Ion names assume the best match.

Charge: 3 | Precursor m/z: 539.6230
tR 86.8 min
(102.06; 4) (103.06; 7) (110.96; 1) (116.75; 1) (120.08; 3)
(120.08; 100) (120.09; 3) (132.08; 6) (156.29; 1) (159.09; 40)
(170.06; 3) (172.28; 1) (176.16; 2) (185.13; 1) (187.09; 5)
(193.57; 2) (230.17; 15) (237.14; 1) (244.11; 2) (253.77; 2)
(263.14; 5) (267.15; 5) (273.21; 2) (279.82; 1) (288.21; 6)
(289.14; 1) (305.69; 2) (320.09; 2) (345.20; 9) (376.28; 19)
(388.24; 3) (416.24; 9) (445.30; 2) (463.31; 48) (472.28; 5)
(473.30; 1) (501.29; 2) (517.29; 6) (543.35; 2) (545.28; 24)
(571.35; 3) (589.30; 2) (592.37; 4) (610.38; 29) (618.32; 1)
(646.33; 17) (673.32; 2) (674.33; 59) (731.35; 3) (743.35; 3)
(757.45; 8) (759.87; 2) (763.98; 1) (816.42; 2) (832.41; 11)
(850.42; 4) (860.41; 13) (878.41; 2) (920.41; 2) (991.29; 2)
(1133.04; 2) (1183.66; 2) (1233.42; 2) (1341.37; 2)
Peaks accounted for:
120.08,F immonium
674.33,b4
463.31,y2
159.09,W immonium
610.38,y3
545.28,b3
376.28,y1
646.33,a4
230.17,tag ion
860.41,b5
832.41,a5
345.20,b1
416.24,b2
757.45,y4
517.29,a3
102.06,E immonium
592.37,y3-H2O
388.24,a2
445.30,y2-H2O
305.69,y3 2+
Sequence: [TMT6plex]-DAEEWFFSK[TMT6plex] - 0.99
Modified residues: a TMT 6/10/11-plex tag on the N-terminus and a TMT 6/10/11-plex tag on K9
Molecular formula: C71[13C]8H111N13[15N]2O21
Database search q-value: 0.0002
Observed mass: 1615.847 Da

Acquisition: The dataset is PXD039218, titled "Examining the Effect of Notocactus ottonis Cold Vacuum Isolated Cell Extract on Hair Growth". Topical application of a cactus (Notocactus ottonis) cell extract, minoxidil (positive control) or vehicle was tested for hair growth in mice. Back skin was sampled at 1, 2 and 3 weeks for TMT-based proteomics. Skin proteins extracted, FASP trypsin digestion, TMT 10-plex labelling, basic pH reversed-phase stage-tip fractionation into 12 fractions, LC-MS/MS on Q Exactive. The sample: organism: Mus musculus; material: skin; treatment: vehicle (propylene glycol, ethanol, water); time: 1 week; fraction: 4. The proteins had been digested by trypsin. Mass spectrometer Q Exactive, fragmentation HCD.